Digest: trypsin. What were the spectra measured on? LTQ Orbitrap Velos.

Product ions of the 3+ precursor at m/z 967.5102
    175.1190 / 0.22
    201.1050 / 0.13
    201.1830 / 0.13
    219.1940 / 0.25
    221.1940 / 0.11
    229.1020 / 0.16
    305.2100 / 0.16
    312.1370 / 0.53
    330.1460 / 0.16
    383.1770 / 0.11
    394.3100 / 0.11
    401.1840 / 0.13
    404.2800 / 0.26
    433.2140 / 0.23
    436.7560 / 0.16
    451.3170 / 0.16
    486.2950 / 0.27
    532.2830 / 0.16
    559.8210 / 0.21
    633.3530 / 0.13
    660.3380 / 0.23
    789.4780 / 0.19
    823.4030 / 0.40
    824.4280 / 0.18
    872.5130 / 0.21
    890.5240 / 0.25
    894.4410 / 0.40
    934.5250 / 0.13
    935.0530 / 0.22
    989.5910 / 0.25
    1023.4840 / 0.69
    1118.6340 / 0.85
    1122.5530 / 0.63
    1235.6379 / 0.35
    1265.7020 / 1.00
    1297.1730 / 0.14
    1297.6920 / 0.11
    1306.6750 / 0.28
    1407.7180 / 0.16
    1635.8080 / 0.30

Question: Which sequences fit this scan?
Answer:
1) (itraq8)-VVNTATVEFPMTALVEAYQVGNSR (prob. 99%)

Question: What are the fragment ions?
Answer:
ion	m/z
y1	175.1190
PM-CO internal	201.1050
PM internal	229.1020
intact tag	305.2100
PMT-H2O internal	312.1370
PMT internal	330.1460
PMTA internal	401.1840
b1	404.2800
y4	433.2140
y5	532.2830
y6	660.3380
b5	789.4780
y7	823.4030
b6-H2O	872.5130
b6	890.5240
y8	894.4410
b7	989.5910
y9	1023.4840
b8	1118.6340
y10	1122.5530
y11	1235.6379
b9	1265.7020
y12	1306.6750
y13	1407.7180
y15	1635.8080

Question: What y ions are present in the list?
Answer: y1, y4, y5, y6, y7, y8, y9, y10, y11, y12, y13 and y15.

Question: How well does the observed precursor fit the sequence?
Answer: Error in ppm: +1.1 (calculated m/z 967.5092).

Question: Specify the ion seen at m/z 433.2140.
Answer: The annotation at m/z 433.2140 is y4, which stands for the last 4 residues (GNSR), charge 1+.

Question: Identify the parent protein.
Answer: Uncharacterized protein (PTTT1_LOCUS37578, A0A8J9SBM9), residues 221 to 244.